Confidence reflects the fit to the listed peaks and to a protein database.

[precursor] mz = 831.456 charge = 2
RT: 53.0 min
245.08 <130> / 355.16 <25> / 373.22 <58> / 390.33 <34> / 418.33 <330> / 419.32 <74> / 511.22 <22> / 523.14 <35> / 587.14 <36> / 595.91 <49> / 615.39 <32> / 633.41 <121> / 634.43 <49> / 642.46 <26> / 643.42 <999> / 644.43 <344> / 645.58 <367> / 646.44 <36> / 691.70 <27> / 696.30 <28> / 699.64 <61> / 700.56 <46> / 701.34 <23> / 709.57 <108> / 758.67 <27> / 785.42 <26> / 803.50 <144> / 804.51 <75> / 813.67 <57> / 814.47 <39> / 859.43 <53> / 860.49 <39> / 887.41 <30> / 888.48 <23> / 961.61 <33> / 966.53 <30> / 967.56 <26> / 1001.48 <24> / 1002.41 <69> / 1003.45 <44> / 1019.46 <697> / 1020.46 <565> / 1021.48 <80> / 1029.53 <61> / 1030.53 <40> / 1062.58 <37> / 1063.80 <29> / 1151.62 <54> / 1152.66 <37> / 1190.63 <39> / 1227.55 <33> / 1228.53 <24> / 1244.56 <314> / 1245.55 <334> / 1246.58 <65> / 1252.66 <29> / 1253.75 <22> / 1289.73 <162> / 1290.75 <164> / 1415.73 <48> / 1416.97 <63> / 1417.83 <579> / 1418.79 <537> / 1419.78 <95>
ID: (tmtpro)-ASAVGIGTTQVQPE [90%]
Mods: a TMTpro tag on the N-terminus | Matched intensity: 30% | Bond coverage: 8 of 13 | Precursor neutral mass: 1660.897 Da | Specificity: one end was not made by the enzyme | Order not fixed by the main ion series: A1-V4, G5-I6, P13-E14
Fragment annotation:
245.08 <130> (y2) / 355.16 <25> (y3-H2O) / 373.22 <58> (y3) / 390.33 <34> (none) / 418.33 <330> (none) / 419.32 <74> (none) / 511.22 <22> (none) / 523.14 <35> (none) / 587.14 <36> (none) / 595.91 <49> (none) / 615.39 <32> (b4-H2O) / 633.41 <121> (b4) / 634.43 <49> (b4 M+1) / 642.46 <26> (none) / 643.42 <999> (none) / 644.43 <344> (none) / 645.58 <367> (none) / 646.44 <36> (none) / 691.70 <27> (none) / 696.30 <28> (none) / 699.64 <61> (none) / 700.56 <46> (none) / 701.34 <23> (y6) / 709.57 <108> (none) / 758.67 <27> (none) / 785.42 <26> (none) / 803.50 <144> (b6) / 804.51 <75> (b6 M+1) / 813.67 <57> (none) / 814.47 <39> (none) / 859.43 <53> (y8) / 860.49 <39> (b7) / 887.41 <30> (none) / 888.48 <23> (none) / 961.61 <33> (b8) / 966.53 <30> (none) / 967.56 <26> (none) / 1001.48 <24> (none) / 1002.41 <69> (none) / 1003.45 <44> (none) / 1019.46 <697> (none) / 1020.46 <565> (none) / 1021.48 <80> (none) / 1029.53 <61> (y10) / 1030.53 <40> (y10 M+1) / 1062.58 <37> (b9) / 1063.80 <29> (none) / 1151.62 <54> (none) / 1152.66 <37> (none) / 1190.63 <39> (b10) / 1227.55 <33> (none) / 1228.53 <24> (none) / 1244.56 <314> (none) / 1245.55 <334> (none) / 1246.58 <65> (none) / 1252.66 <29> (none) / 1253.75 <22> (none) / 1289.73 <162> (b11) / 1290.75 <164> (b11 M+1) / 1415.73 <48> (none) / 1416.97 <63> (none) / 1417.83 <579> (b12) / 1418.79 <537> (b12 M+1) / 1419.78 <95> (none)

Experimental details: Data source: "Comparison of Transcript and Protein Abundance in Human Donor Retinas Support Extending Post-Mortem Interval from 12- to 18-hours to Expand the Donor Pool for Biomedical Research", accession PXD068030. In terms of species, the sample is from Homo sapiens. The digesting enzyme was trypsin. Instrument: Orbitrap Eclipse (fragmentation by CID). Fragments were measured at unit resolution, so match them within 0.5 m/z.